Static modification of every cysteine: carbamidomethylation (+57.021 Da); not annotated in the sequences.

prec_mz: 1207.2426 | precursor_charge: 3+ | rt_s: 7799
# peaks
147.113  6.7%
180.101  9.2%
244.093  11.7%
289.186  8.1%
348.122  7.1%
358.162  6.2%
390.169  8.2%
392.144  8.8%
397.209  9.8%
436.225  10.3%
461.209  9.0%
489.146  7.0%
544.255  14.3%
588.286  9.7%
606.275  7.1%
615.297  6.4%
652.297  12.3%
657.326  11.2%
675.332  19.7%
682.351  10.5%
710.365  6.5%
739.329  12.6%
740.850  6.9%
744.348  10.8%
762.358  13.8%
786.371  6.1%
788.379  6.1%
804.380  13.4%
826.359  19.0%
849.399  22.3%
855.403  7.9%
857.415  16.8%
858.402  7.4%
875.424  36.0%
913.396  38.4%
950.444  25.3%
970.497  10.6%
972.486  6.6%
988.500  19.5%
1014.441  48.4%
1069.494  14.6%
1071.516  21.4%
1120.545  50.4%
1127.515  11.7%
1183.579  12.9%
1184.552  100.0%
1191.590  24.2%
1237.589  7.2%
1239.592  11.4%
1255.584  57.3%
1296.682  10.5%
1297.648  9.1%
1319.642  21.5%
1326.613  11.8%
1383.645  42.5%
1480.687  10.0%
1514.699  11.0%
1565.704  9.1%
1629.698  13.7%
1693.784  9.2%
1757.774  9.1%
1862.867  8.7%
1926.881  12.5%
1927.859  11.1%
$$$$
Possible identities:
  LM(ox)EATLEAITFDELVGIQDMGAAGLTSSSSEM(ox)AAK: confident, 99%
Calculated monoisotopic mass: 3618.6991 Da
Explained intensity: 78%
Cleavages seen: 24 of 34
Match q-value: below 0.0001
Protein match: Phosphoribosylformylglycinamidine synthase subunit PurL (purL, P65900)
Position in protein: 255-289
Organism: Staphylococcus aureus
Residues whose order the peaks leave open: L1-E3, T5-L6, T10-E13, L14-V15, G16-I17, S30-E31
Matched peaks: 147.113 is y1+, 244.093 is internal QD, 289.186 is y3+, 348.122 is internal M(ox)EA, 358.162 is internal DEL, 390.169 is b3+, 392.144 is internal FDE, 397.209 is b4-CH4SO+, 436.225 is y4+, 461.209 is b4+, 652.297 is y6+, 657.326 is b6-H2O+, 675.332 is b6+, 739.329 is y7+, 762.358 is y8-CH4SO+, 786.371 is b7-H2O+, 804.380 is b7+, 826.359 is y8+, 849.399 is y9-CH4SO+, 857.415 is b8-H2O+, 875.424 is b8+, 913.396 is y9+, 950.444 is y10-CH4SO+, 970.497 is b9-H2O+, 988.500 is b9+, 1014.441 is y10+, 1120.545 is y12-CH4SO+, 1127.515 is y11+, 1184.552 is y12+, 1191.590 is y13-CH4SO+, 1237.589 is y13-H2O+, 1255.584 is y13+, 1319.642 is y15-CH4SO+, 1326.613 is y14+, 1383.645 is y15+, 1480.687 is b13+, 1514.699 is y16+, 1565.704 is y17-CH4SO+, 1629.698 is y17+, 1757.774 is y18+, 1927.859 is y20+

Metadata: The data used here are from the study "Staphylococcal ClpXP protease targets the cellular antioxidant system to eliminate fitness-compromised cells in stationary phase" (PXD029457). The sample comes from Staphylococcus aureus. The study asks how Staphylococcus aureus maintains population fitness in stationary phase after growth with excess glucose, proposing that acetate-induced protein damage triggers ClpXP-dependent cell death by degrading antioxidant capacity. Proteomes of a clpP mutant and wild type were compared in stationary phase, with three biological replicates per group. The peptides result from digestion with trypsin. Mass spectrometer used: Orbitrap Fusion Lumos.